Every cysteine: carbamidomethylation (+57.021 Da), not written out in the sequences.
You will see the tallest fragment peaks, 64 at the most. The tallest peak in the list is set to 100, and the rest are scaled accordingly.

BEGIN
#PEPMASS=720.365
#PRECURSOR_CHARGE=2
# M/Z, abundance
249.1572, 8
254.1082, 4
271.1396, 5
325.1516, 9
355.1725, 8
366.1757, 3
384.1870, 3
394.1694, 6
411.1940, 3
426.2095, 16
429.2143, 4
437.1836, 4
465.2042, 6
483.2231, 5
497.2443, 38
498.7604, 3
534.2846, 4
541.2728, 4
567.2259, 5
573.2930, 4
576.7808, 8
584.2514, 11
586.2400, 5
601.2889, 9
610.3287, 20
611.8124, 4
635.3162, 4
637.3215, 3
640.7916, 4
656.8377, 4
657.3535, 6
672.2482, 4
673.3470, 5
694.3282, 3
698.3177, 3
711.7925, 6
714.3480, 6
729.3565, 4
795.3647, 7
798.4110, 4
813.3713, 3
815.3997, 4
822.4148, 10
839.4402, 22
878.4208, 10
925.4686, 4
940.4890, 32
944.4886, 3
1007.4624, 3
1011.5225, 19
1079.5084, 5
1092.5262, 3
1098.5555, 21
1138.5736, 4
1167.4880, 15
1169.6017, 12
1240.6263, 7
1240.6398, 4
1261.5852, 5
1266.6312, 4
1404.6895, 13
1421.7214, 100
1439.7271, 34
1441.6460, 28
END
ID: QAAASATQTIAAAQH - 0.99
Chemical formula: C59H98N20O22 | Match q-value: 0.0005 | Protein: Talin-1 (TLN1, Q9Y490) | Residues: 923-937 | Observed mass: 1438.715 Da | Residues whose order the peaks leave open: Q1-A2, A13-H15
Peak annotations: y3 +AQH = 355.17 | y4 +A = 426.21 | y5 +A = 497.24 | y6 +I = 610.33 | y8 +QT = 839.44 | y9 +T = 940.49 | y10 +A = 1011.52 | y11 +S = 1098.56 | y12 +A = 1169.60 | y13 +A = 1240.63 | b3 +QAA = 271.14 | b5 +AS = 429.21 | b7 +AT = 601.29 | b8 +Q = 729.36 | y8-NH3 = 822.41 | y11-NH3²⁺ = 541.27 | y12-NH3²⁺ = 576.78 | y13-H2O²⁺ = 611.81 | b4-NH3 = 325.15 | b5-H2O = 411.19 | b6-NH3 = 483.22 | b9-NH3 = 813.37 | b10-H2O = 925.47 | b13-H2O = 1138.57 | b14-H2O = 1266.63 | precursor = 1439.73

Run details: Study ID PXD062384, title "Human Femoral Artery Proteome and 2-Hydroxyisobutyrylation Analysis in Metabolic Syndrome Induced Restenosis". The sample originates from Homo sapiens. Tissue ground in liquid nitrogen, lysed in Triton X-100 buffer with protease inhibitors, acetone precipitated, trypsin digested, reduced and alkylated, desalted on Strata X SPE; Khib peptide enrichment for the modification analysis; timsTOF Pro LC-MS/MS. Digestion: trypsin. Spectra from timsTOF Pro. Processing: isotope clusters collapsed and converted to charge 1; other peaks left as measured.